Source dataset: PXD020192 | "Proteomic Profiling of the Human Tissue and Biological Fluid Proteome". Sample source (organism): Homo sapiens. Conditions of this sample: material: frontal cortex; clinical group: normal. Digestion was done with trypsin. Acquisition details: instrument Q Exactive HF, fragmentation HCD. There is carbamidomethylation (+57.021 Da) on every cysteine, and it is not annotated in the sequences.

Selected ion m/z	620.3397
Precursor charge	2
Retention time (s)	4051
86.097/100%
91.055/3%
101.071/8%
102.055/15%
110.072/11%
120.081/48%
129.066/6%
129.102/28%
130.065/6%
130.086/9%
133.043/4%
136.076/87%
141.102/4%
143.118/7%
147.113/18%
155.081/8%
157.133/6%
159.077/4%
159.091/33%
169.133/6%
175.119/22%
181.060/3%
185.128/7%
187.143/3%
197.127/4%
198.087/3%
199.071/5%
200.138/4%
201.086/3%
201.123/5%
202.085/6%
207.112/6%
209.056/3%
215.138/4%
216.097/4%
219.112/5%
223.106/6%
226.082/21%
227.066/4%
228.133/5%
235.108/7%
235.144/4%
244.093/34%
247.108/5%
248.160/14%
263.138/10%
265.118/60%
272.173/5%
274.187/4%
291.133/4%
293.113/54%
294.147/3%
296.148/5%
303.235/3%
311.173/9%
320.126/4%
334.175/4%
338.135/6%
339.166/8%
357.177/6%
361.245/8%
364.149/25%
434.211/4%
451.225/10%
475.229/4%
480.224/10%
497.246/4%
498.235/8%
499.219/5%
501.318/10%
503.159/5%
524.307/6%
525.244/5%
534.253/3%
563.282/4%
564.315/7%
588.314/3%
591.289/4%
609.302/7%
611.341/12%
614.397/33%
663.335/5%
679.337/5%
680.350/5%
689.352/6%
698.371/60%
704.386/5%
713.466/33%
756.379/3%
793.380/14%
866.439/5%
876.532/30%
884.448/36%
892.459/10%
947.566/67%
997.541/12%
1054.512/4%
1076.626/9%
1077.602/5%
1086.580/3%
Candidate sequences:
- YEAYVLNIVR, 0.99
PTMs: none
Monoisotopic mass: 1238.6659 Da
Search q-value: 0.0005
From protein: Sodium/potassium-transporting ATPase subunit beta-1 (ATP1B1, P05026)
Residues: 98-107
Species: Homo sapiens
Stretches of unproven order: Y1-E2, N7-I8
Peak identities: imm(L/I) 86.10, imm(E) 102.06, imm(Y) 136.08, y1 175.12, LN-CO internal 200.14, EA internal 201.09, AY-CO internal 207.11, LN internal 228.13, AY internal 235.11, YV-CO internal 235.14, YV internal 263.14, a2 265.12, y2 274.19, b2 293.11, AYV internal 334.18, b3 364.15, y4 501.32, precursor-H2O++ 611.34, y5 614.40, y6 713.47, y7 876.53, y8 947.57